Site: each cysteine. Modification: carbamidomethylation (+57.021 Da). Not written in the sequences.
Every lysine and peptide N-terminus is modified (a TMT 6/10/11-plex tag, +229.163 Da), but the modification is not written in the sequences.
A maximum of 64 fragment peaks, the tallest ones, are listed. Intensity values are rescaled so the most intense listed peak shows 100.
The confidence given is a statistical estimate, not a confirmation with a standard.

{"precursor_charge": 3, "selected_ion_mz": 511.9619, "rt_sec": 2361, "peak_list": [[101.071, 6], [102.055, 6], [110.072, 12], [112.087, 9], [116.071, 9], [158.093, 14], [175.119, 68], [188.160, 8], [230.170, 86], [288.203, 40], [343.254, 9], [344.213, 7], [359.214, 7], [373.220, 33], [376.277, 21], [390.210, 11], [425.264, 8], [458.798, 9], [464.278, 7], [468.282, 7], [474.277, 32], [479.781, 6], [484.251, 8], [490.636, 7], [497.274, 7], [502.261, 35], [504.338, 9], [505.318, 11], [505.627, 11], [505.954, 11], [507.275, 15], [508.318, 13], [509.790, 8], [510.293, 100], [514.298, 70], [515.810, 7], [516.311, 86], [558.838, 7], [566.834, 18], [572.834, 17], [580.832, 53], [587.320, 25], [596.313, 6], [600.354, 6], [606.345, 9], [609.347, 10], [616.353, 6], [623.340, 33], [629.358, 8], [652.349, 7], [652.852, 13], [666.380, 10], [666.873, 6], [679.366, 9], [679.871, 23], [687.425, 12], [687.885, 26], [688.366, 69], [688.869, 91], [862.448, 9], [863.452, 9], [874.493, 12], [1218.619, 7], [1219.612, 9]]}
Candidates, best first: {"LKSEDEPTR with an M+1 precursor": 0.75, "IEDAKESQR": 0.15}
More than one peptide fits the precursor and some of the fragments.
Measured neutral mass: 1532.864 Da (M+1 peak)
Peak identities (best match): y(1) +R 175.119 | y(3) +PT 373.220 | y(4) +E 502.261 | b(1) +L 343.254 | b(4)++ +KSE 458.798 | b(5)++ +D 516.311 | b(6)++ +E 580.832 | b(7)++ +P 629.358 | y(1)-NH3 158.093 | y(4)-H2O 484.251 | p-H2O+++ 505.627 | p-NH3+++ 505.954 | immonium E 102.055 | immonium R-NH3 112.087 | cleaved tag 230.170

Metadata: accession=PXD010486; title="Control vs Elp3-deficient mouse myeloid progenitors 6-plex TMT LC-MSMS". Taxonomy: Mus musculus. The sample: material: bone marrow myeloid progenitor cells (Lineage- Sca1- Kit+); genotypes mixed: control (Elp3 floxed) and Elp3-deficient (Elp3 floxed vav-iCre), 3 each. Proteolytic enzyme: trypsin. Instrument: Q Exactive.